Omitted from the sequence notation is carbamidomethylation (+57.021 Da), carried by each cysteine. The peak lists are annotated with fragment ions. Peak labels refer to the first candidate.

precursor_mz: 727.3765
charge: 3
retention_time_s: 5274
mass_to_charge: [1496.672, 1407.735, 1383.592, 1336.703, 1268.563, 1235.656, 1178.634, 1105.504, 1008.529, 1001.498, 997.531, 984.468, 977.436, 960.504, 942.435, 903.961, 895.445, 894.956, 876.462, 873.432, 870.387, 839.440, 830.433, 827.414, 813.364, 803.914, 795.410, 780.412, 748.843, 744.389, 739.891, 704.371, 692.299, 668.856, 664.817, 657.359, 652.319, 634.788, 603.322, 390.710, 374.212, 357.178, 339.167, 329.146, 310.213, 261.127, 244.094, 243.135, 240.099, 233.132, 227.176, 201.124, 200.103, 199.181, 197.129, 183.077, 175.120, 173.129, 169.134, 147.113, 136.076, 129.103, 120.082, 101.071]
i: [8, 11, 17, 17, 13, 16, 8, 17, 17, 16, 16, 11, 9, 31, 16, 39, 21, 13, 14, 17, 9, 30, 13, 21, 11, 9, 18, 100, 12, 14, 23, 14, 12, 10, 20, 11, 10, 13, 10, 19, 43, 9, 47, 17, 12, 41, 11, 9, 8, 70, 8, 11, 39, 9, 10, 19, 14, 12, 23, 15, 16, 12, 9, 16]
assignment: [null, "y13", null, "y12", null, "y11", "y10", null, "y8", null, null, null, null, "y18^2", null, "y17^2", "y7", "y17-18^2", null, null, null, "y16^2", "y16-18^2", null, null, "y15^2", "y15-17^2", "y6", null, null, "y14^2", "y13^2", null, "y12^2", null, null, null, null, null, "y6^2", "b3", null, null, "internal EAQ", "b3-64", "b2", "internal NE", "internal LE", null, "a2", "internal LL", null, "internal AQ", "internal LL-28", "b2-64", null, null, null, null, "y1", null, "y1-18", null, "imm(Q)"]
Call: M[Oxidation]LLEAQAATGGIIDPHRNEK [very strong, 99%]
Formula: C92H154N28O31S | Mass error: +1.0 ppm | Protein: Desmoplakin (DSP, P15924) | Taxon: Homo sapiens | Observed mass: 2179.108 Da

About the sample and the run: Taxon: Homo sapiens. Experimental condition: material: stimulated saliva; extract: LysC and trypsin digest; method: nano-LC C18 reversed phase, Q Exactive HF, top12 DDA HCD. Which fragmentation method? HCD.